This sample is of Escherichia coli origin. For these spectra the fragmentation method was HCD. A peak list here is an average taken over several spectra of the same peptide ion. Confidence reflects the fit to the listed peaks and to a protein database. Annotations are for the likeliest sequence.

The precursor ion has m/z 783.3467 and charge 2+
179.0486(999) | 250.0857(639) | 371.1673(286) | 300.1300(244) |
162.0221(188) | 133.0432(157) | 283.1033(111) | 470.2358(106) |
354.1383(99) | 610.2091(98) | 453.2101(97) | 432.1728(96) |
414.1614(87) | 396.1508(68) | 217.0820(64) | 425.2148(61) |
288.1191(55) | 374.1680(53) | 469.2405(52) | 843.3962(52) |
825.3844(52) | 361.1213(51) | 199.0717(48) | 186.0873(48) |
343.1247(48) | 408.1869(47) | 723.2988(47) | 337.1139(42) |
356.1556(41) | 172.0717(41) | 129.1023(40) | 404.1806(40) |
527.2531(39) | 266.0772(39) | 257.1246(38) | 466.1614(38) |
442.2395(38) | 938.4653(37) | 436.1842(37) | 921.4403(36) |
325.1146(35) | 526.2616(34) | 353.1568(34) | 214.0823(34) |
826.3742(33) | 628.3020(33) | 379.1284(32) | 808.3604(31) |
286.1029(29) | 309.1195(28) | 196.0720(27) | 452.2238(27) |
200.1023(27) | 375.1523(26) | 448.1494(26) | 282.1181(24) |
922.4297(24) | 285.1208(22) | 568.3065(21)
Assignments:
179.0486	y1
250.0857	y2
379.1284	y3
466.1614	y4
610.2091	y6
723.2988	y7
172.0717	b2
300.1300	b3
371.1673	b4
470.2358	b5
527.2531	b6
628.3020	b7
843.3962	b9
361.1213	y3-H2O
448.1494	y4-H2O
282.1181	b3-H2O
283.1033	b3-NH3
353.1568	b4-H2O
354.1383	b4-NH3
452.2238	b5-H2O
453.2101	b5-NH3
825.3844	b9-H2O
826.3742	b9-NH3
938.4653	b10-H2O
442.2395	a5
186.0873	GQ internal
199.0717	SE-H2O internal
200.1023	QA internal
217.0820	SE internal
257.1246	GQA internal
288.1191	SEA internal
374.1680	GTNT internal
375.1523	SSEA internal
133.0432	C(cam) immonium
Leading candidate: NGQAVGTNTIGSSEAC[Carbamidomethyl] (very high, 99%)
Molecular formula: C60H100N20O27S
Theoretical neutral mass: 1564.6787 Da
Cleavages seen: 12 of 15